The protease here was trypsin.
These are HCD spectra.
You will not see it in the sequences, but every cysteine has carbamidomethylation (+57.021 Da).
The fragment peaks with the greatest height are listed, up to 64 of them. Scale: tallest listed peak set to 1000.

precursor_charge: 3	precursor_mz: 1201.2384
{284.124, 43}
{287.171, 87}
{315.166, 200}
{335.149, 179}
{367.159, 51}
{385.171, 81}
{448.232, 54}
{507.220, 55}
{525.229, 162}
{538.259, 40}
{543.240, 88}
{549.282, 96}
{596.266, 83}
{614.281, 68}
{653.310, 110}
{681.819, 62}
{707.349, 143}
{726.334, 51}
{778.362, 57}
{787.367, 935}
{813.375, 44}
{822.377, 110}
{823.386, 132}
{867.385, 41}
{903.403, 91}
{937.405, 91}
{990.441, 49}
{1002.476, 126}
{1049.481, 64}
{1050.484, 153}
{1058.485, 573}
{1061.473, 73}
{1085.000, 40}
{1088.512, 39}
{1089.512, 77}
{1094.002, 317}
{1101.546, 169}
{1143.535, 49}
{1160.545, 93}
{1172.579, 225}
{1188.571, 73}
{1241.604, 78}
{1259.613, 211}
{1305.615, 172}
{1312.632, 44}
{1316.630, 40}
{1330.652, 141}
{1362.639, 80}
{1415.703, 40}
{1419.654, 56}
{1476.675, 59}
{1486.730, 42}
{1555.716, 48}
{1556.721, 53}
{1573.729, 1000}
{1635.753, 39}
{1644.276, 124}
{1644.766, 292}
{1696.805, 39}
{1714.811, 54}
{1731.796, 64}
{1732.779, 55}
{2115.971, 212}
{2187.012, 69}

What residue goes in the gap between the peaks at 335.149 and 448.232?
The spacing comes out at 113.083. That corresponds to leucine or isoleucine (L/I), residue mass 113.084.

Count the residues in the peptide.
The peptide is 38 residues long.

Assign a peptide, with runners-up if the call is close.
(+43.01)-LASPSGSTSSGLEVVAPEGTSAPGGGPGTLDDSATICR (99%)

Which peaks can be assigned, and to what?
PEG internal: 284.124
a3: 287.171
b3: 315.166
y2: 335.149
PEGT internal: 385.171
y3: 448.232
b6-H2O: 538.259
PEGTSA internal: 543.240
y4: 549.282
y11-NH3 2+: 596.266
y12 2+: 653.310
y13 2+: 681.819
y6: 707.349
y16-H2O 2+: 778.362
y16 2+: 787.367
b9-H2O: 813.375
y7: 822.377
y8: 937.405
y22-H2O 2+: 1049.481
y9: 1050.484
y22 2+: 1058.485
y23-H2O 2+: 1085.000
b12: 1088.512
y23 2+: 1094.002
y24 2+: 1143.535
y12: 1305.615
b14: 1316.630
y13: 1362.639
b15: 1415.703
y14: 1419.654
y15: 1476.675
b16: 1486.730
y16-H2O: 1555.716
y16-H2O isotope: 1556.721
y16: 1573.729
y35-NH3 2+: 1635.753
y35 2+: 1644.276
y17: 1644.766
y18: 1731.796
y22: 2115.971
y23: 2187.012

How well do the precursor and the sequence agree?
The theoretical value, m/z 1201.2356, yields a relative error of +2.3 ppm.